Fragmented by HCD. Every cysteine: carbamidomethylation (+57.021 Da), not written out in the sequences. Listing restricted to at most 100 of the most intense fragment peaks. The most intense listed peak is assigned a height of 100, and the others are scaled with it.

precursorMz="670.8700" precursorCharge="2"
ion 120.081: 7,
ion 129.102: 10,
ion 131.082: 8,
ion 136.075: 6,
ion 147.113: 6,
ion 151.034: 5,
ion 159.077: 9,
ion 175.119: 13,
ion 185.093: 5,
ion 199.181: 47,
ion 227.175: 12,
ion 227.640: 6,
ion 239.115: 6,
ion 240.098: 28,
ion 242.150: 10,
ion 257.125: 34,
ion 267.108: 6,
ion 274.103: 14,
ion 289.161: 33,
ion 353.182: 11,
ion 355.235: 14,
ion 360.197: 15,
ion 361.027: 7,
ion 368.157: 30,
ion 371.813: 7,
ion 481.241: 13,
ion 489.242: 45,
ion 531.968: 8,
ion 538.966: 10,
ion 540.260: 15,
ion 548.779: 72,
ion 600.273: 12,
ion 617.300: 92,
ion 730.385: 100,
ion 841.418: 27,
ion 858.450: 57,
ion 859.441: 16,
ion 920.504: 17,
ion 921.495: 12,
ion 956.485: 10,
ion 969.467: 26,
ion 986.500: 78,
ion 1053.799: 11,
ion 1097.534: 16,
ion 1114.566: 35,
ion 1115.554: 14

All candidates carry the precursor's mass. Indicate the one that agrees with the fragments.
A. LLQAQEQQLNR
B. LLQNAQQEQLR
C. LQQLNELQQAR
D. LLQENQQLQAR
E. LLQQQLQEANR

Option E. Matched fragment ions of the b and y series: 6 for A, 5 for B, 3 for C, 5 for D and 11 for E.

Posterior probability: 0.99
Labelled peaks: y(1) 175.119, a(2) 199.181, b(2) 227.175, internal-LQ 242.150, internal-QQ 257.125, y(2) 289.161, b(3) 355.235, y(3) 360.197, y(4) 489.242, y(9)-H2O++ 548.779, y(5)-NH3 600.273, y(5) 617.300, y(6) 730.385, y(7)-NH3 841.418, y(7) 858.450, y(8)-NH3 969.467, y(8) 986.500, y(9)-NH3 1097.534, y(9) 1114.566